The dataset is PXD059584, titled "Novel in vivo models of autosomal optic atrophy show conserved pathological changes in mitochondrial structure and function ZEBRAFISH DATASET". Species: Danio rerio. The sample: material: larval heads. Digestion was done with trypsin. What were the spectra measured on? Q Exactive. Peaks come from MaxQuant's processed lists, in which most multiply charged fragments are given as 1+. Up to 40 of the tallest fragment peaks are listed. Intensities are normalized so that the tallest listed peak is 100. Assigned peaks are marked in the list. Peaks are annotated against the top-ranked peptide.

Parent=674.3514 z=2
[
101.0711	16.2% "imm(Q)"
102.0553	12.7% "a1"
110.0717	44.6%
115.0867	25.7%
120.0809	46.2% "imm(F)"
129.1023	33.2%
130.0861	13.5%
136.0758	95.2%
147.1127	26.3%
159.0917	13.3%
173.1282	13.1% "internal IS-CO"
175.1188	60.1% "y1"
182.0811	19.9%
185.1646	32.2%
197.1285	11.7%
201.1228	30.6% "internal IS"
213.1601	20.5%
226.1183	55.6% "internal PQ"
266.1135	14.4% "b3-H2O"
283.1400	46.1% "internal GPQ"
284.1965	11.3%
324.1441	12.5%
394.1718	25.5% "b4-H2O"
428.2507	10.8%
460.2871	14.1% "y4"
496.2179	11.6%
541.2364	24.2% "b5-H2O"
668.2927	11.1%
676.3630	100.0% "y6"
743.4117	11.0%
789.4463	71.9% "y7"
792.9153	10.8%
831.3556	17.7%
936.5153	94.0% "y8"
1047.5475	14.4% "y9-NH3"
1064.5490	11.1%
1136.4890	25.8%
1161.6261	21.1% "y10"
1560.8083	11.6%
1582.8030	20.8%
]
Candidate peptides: {"EGPQFISEVSVR": "high, 99%"}
Error: +3.9 ppm
Residues the ladder does not order: E1-G2, P3-Q4, S7-E8, V9-V11